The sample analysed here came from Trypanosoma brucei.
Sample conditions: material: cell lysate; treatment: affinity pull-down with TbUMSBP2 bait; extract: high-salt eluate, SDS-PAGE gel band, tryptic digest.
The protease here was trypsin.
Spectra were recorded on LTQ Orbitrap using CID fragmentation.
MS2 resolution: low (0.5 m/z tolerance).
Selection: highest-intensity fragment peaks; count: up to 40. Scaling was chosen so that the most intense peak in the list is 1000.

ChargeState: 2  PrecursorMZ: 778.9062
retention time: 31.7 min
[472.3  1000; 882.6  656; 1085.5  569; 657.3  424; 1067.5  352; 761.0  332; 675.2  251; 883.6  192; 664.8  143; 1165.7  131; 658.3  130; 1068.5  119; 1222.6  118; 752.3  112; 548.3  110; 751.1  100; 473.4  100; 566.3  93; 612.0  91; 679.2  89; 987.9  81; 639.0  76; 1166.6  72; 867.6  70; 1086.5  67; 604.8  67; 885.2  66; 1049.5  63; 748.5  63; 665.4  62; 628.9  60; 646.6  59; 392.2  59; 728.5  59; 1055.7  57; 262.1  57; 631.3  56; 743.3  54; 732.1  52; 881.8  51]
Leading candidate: SC[+57.0215]SGPSVPITVPLDK (confidence 0.99)
PTMs: carbamidomethylation on C2
Calculated mass: 1555.7916 Da
Precursor error: +4.0 ppm
Bonds covered: 6 of 14
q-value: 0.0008
Taxon: Trypanosoma brucei
Measured neutral mass: 1555.798 Da
Identified fragments:
[472.3  1000 [y4]; 882.6  656 [y8]; 1085.5  569 [b11]; 657.3  424 [b7-H2O]; 1067.5  352 [b11-H2O]; 761.0  332 [none]; 675.2  251 [b7]; 883.6  192 [y8 13C]; 664.8  143 [none]; 1165.7  131 [y11]; 658.3  130 [b7-H2O 13C]; 1068.5  119 [y10]; 1222.6  118 [y12]; 752.3  112 [none]; 548.3  110 [a6]; 751.1  100 [none]; 473.4  100 [y4 13C]; 566.3  93 [none]; 612.0  91 [y12++]; 679.2  89 [none]; 987.9  81 [none]; 639.0  76 [none]; 1166.6  72 [y11 13C]; 867.6  70 [none]; 1086.5  67 [b11 13C]; 604.8  67 [none]; 885.2  66 [none]; 1049.5  63 [none]; 748.5  63 [none]; 665.4  62 [none]; 628.9  60 [none]; 646.6  59 [none]; 392.2  59 [b4]; 728.5  59 [none]; 1055.7  57 [none]; 262.1  57 [y2]; 631.3  56 [none]; 743.3  54 [none]; 732.1  52 [none]; 881.8  51 [none]]